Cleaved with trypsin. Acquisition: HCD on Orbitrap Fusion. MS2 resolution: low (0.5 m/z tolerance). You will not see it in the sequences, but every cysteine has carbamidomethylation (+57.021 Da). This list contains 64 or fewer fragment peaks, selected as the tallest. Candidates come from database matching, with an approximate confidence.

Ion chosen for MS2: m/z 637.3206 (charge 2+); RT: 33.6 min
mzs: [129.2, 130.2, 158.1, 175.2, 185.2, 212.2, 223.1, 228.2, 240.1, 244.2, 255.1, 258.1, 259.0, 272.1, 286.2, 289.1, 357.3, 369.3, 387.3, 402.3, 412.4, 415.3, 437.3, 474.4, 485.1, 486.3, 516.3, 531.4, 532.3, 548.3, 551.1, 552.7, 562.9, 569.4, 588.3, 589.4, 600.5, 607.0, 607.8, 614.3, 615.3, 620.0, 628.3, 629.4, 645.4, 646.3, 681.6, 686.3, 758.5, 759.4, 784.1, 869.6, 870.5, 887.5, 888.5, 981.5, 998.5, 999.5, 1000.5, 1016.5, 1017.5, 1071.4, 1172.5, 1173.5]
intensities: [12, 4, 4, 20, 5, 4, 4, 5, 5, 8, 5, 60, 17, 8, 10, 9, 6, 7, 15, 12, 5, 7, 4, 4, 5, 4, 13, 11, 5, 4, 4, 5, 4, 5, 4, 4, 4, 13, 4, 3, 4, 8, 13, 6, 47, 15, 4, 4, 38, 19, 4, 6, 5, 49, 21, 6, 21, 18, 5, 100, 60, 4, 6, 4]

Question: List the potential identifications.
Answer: AWEEIGGKPMR, 0.99

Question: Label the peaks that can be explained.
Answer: y1-NH3 at 158.1, y1 at 175.2, b2-H2O at 240.1, b2 at 258.1, y2-NH3 at 289.1, b3-H2O at 369.3, b3 at 387.3, b4 at 516.3, y4 at 531.4, y4 isotope at 532.3, y5 at 588.3, y6 at 645.4, y6 isotope at 646.3, b6 at 686.3, y7 at 758.5, y7 isotope at 759.4, y8-H2O at 869.6, y8 at 887.5, y8 isotope at 888.5, y9-H2O at 998.5, y9 at 1016.5, y9 isotope at 1017.5

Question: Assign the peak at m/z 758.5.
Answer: The peak at m/z 758.5 comes from y7, that is, the last 7 residues (IGGKPMR), charge 1+.

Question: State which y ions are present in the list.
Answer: y1, y4, y5, y6, y7, y8 and y9.

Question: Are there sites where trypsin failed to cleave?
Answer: No missed sites.

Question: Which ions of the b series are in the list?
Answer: b2, b3, b4 and b6.